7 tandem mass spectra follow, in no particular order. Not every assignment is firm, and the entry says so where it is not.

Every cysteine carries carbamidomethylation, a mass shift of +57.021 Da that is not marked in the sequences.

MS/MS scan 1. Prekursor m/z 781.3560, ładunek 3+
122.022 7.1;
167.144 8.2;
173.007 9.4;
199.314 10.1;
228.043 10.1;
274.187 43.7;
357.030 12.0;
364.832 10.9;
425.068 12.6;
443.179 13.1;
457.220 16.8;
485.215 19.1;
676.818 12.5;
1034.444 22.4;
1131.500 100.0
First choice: GLPGCGIPESELPPCWSDDVR with an M+1 precursor (0.60)
Interpreted peaks:
274.187,y2
443.179,internal-PESE
457.220,a5
485.215,b5
1034.444,y8
1131.500,y9

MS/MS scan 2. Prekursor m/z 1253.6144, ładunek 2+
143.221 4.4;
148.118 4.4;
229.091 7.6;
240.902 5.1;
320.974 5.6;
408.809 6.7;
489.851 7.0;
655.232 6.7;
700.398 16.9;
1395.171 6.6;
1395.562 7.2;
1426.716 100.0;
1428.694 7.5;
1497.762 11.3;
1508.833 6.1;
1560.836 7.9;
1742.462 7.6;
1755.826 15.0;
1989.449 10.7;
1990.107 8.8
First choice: AMLYTAVEEAPSAENVEPEVLSR with an M+1 precursor (0.60)
Interpreted peaks:
700.398,y6
1426.716,y13
1497.762,y14
1755.826,y16

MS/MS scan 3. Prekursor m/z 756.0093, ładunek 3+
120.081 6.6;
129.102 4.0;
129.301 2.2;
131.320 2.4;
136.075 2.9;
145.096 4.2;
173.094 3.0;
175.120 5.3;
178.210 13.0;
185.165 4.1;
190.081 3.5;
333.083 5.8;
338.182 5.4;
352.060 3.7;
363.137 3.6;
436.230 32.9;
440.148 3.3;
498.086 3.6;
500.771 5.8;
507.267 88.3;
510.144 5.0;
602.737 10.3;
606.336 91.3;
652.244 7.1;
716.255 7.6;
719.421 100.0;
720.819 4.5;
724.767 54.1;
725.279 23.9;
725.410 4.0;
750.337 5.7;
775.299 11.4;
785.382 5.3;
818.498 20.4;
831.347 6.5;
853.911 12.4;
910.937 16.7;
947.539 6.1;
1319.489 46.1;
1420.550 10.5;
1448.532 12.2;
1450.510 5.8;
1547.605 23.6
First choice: DGCLNHIEENDEVLVAGFGR plus a sodium ion in place of a proton (+21.982 Da), site not determined (0.90)
Interpreted peaks:
120.081,immonium F
175.120,y1
333.083,b3
436.230,y4
507.267,y5
510.144,internal-E[Cation:Na]END
602.737,b10++
606.336,y6
716.255,b12-NH3++
719.421,y7
724.767,b12++
750.337,prec-NH3+++
785.382,y14++
818.498,y8
853.911,y15++
910.937,y16++
947.539,y9
1319.489,b11
1420.550,a12
1448.532,b12
1547.605,b13

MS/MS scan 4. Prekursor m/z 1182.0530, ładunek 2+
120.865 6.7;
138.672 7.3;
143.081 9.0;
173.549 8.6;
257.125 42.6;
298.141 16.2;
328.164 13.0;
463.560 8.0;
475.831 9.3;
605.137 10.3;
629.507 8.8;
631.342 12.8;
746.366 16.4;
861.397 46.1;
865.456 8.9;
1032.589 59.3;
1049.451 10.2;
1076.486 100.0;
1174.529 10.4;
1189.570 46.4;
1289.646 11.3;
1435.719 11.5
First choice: AANAPEASDTFVLSQN[Deamidated]DINDAAK (0.90)
Modifications: deamidation on N16 | Bond coverage: 9 of 22 | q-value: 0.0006 | Organism: Trichoplusia ni
Interpreted peaks:
143.081,b2
257.125,b3
298.141,internal-APE
328.164,b4
631.342,y6
746.366,y7
861.397,y8
1076.486,y10
1174.529,b12
1189.570,y11
1435.719,y13

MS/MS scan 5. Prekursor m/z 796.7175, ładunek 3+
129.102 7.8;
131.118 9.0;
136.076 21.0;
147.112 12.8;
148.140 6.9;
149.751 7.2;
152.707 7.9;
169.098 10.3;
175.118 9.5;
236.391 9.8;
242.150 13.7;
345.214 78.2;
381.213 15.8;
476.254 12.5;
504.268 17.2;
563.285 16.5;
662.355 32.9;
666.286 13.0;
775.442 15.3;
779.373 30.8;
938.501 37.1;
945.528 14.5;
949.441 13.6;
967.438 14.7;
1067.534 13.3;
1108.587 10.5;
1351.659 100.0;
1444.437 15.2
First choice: GN[Deamidated]NLHEISTPAGEEYLVSMPTK (0.55) or GNN[Deamidated]LHEISTPAGEEYLVSMPTK (0.40)
Localization is not certain.
Organism: Trichoplusia ni
Interpreted peaks (first sequence):
129.102,y1-H2O
136.076,immonium Y
147.112,y1
169.098,internal-PA
345.214,y3
476.254,y4
563.285,y5
662.355,y6
666.286,b6
775.442,y7
779.373,b7
938.501,y8
949.441,b9-H2O
967.438,b9
1067.534,y9

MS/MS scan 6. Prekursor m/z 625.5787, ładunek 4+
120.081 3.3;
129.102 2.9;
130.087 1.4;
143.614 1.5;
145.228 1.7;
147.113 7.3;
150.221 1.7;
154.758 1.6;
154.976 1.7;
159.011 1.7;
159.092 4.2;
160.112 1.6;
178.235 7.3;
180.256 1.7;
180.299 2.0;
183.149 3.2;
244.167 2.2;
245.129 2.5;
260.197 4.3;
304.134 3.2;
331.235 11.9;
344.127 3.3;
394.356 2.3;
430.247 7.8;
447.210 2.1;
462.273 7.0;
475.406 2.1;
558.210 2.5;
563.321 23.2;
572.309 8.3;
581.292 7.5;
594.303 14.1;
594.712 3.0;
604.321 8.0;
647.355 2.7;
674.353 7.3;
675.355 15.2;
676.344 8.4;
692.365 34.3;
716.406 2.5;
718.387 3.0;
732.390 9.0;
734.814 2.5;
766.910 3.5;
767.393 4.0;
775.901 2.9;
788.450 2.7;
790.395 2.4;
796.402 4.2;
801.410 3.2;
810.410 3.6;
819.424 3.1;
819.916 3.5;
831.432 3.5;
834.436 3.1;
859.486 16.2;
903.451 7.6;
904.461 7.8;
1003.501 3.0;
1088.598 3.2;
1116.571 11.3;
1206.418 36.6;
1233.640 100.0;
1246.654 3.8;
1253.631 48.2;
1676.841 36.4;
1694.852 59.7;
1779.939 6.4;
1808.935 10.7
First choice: IFREELN[Deamidated]NVHPISSGLETMALK (0.90) or IFREELNN[Deamidated]VHPISSGLETMALK (0.05)
Localization is not certain.
Modifications: deamidation on N7 | Bond coverage: 14 of 21 | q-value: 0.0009
Interpreted peaks (first sequence):
120.081,immonium F
129.102,y1-H2O
130.087,y1-NH3
147.113,y1
260.197,y2
304.134,internal-TMA
331.235,y3
462.273,y4
563.321,y5
647.355,a5
674.353,y6-H2O
675.355,b5
692.365,y6
732.390,b12++
766.910,b13-H2O++
767.393,b13-NH3++
775.901,b13++
810.410,b14-H2O++
819.424,b14++
903.451,b7
904.461,b16++
1116.571,b9
1246.654,y12
1253.631,b10
1676.841,b15-H2O
1694.852,b15

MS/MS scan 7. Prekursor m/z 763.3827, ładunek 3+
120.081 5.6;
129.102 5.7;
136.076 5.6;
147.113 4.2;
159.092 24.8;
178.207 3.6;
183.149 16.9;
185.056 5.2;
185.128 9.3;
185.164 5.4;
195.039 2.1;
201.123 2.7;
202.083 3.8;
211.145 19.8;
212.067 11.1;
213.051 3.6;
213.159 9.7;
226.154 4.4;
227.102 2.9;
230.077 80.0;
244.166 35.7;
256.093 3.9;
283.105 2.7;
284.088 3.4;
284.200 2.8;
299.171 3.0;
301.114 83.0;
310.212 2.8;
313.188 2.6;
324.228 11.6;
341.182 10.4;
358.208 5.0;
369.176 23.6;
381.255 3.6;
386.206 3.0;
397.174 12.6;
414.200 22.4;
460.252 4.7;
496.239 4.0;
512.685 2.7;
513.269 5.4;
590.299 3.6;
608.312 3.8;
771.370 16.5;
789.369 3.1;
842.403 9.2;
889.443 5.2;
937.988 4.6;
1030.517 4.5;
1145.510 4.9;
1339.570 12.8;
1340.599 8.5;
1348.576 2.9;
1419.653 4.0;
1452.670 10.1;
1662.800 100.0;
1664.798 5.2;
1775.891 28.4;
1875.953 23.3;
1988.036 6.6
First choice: DNALVLPILTADSTAYSYNPK + a sodium ion in place of a proton (+21.982 Da) (site open) (0.90)
Organism: Trichoplusia ni
Interpreted peaks:
129.102,y1-H2O
136.076,immonium Y
147.113,y1
183.149,internal-LP-CO
185.128,internal-AL
185.164,internal-LV-CO
202.083,a2
211.145,internal-LP
212.067,b2-H2O
213.051,b2-NH3
213.159,internal-LV
226.154,y2-H2O
230.077,b2
244.166,y2
283.105,b3-H2O
284.088,b3-NH3
299.171,internal-NAL
301.114,b3
310.212,internal-VLP
324.228,internal-LPI
341.182,y3-NH3
358.208,y3
386.206,a4
397.174,b4-NH3
414.200,b4
496.239,b5-NH3
513.269,b5
590.299,y5-H2O
608.312,y5
771.370,y6
842.403,y7
937.988,y17++
1339.570,y12
1452.670,y13
1662.800,y15
1775.891,y16
1988.036,y18

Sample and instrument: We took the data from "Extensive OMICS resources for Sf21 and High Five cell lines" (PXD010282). Species listed for the study: Spodoptera frugiperda and Trichoplusia ni. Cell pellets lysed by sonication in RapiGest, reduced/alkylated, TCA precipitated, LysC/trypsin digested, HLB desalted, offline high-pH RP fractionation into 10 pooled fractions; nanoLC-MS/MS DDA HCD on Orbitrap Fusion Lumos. The proteins underwent trypsin digestion. The peak lists were processed by MaxQuant, which moves fragments of known charge to their 1+ m/z.